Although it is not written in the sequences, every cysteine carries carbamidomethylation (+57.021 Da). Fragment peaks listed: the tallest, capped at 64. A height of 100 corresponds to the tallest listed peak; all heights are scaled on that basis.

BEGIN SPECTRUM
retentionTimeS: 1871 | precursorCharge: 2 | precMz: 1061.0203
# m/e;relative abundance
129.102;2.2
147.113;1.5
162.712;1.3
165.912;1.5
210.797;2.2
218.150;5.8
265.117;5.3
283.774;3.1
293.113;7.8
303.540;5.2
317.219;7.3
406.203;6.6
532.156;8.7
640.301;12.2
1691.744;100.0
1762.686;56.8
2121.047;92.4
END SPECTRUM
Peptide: EYLLEEEQRGGEEEIVAK
Estimated probability: 0.90
Modifications: none | Intensity explained: 72% | Bonds covered: 6 of 17 | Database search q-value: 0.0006 | Measured neutral mass: 2120.026 Da | Order taken from the database: E1-Y2, L4-E14
Peaks accounted for: 129.10 [y1-H2O+], 147.11 [y1+], 218.15 [y2+], 265.12 [a2+], 293.11 [b2+], 317.22 [y3+], 406.20 [b3+], 1691.74 [b14+], 2121.05 [parent+]

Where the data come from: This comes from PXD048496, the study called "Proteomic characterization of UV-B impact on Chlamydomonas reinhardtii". Origin (species): Chlamydomonas reinhardtii. Experimental condition: material: cells, membrane-enriched pellet; treatment: control (UV-B blocked); time: 16 h; medium: High Salt Medium. Digest: trypsin. The instrument was Q Exactive HF.